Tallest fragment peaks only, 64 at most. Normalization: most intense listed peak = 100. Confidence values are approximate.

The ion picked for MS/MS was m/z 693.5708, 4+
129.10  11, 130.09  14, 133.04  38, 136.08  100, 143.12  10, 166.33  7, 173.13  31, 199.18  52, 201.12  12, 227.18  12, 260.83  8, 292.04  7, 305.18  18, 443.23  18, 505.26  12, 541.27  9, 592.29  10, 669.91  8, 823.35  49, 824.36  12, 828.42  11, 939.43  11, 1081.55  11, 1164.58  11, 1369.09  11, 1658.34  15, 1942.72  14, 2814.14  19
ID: LIEMTHLNETLYC[+57.0215]C[+57.0215]GIAC[+57.0215]SAEGTK [90%]
PTMs: carbamidomethylation on C13, carbamidomethylation on C14 and carbamidomethylation on C18; Formula: C115H187N31O40S4; Calculated monoisotopic mass: 2770.2434 Da; Intensity explained: 64%; Bond coverage: 6 of 23; Protein: 4-hydroxybutyryl-CoA dehydratase/vinylacetyl-CoA-Delta-isomerase (HMPREF9195_01869, A0AA87NQI7); Position in protein: 330-353; Order not fixed by the main ion series: E3-E9, T10-I16, A17-C18, A20-E21, G22-K24
Annotated peaks:
129.10  11 <y1-H2O+>, 130.09  14 <y1-NH3+>, 133.04  38 <Imm-C(cam)>, 136.08  100 <Imm-Y>, 143.12  10 <unknown>, 166.33  7 <unknown>, 173.13  31 <unknown>, 199.18  52 <a2+>, 201.12  12 <unknown>, 227.18  12 <b2+>, 260.83  8 <unknown>, 292.04  7 <unknown>, 305.18  18 <y3+>, 443.23  18 <unknown>, 505.26  12 <y5+>, 541.27  9 <b9++>, 592.29  10 <y6+>, 669.91  8 <unknown>, 823.35  49 <y8+>, 824.36  12 <unknown>, 828.42  11 <unknown>, 939.43  11 <unknown>, 1081.55  11 <b9+>, 1164.58  11 <b10-H2O+>, 1369.09  11 <unknown>, 1658.34  15 <unknown>, 1942.72  14 <unknown>, 2814.14  19 <unknown>

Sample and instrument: Sample conditions: material: cell pellet. Digest: trypsin. Instrument for these spectra: Q Exactive.